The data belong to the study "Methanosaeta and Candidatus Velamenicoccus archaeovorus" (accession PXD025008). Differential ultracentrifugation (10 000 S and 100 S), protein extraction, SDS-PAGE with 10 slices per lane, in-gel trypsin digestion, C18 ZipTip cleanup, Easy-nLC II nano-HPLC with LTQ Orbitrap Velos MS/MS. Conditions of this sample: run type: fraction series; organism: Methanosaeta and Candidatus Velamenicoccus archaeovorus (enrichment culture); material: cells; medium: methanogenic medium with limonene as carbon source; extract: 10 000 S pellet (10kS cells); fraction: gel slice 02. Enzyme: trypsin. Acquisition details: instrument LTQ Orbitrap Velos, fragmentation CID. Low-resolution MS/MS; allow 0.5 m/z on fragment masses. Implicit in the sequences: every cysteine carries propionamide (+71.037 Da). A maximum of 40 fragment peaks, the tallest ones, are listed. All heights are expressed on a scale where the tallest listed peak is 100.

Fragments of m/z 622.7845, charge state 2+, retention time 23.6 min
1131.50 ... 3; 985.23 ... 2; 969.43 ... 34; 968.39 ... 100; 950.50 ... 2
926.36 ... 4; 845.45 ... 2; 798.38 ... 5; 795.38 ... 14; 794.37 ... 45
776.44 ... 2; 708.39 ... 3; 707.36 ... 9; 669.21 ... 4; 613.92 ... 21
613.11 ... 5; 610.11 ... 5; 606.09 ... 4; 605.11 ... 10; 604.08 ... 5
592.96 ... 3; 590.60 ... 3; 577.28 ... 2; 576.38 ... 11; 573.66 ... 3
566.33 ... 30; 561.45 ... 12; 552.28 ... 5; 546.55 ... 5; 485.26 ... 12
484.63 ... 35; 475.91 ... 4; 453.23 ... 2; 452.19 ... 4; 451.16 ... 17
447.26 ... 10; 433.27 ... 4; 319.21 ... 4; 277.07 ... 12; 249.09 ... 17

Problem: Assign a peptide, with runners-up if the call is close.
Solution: IYCSMEGATAK
Reliability: very high

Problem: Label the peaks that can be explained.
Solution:
| m/z | ion |
|---|---|
| 249.09 | a2 |
| 277.07 | b2 |
| 319.21 | y3 |
| 433.27 | b3-H2O |
| 447.26 | y5 |
| 451.16 | b3 |
| 452.19 | b3 iso1 |
| 484.63 | y9 2+ |
| 566.33 | y10 2+ |
| 576.38 | y6 |
| 577.28 | y6 iso1 |
| 613.92 | p-H2O 2+ |
| 669.21 | b5 |
| 707.36 | y7 |
| 708.39 | y7 iso1 |
| 776.44 | y8-H2O |
| 794.37 | y8 |
| 795.38 | y8 iso1 |
| 798.38 | b6 |
| 926.36 | b8 |
| 950.50 | y9-H2O |
| 968.39 | y9 |
| 969.43 | y9 iso1 |
| 1131.50 | y10 |

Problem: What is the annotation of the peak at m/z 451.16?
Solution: Assignment for m/z 451.16: b3, i.e. the first 3 residues (IYC), charge 1+.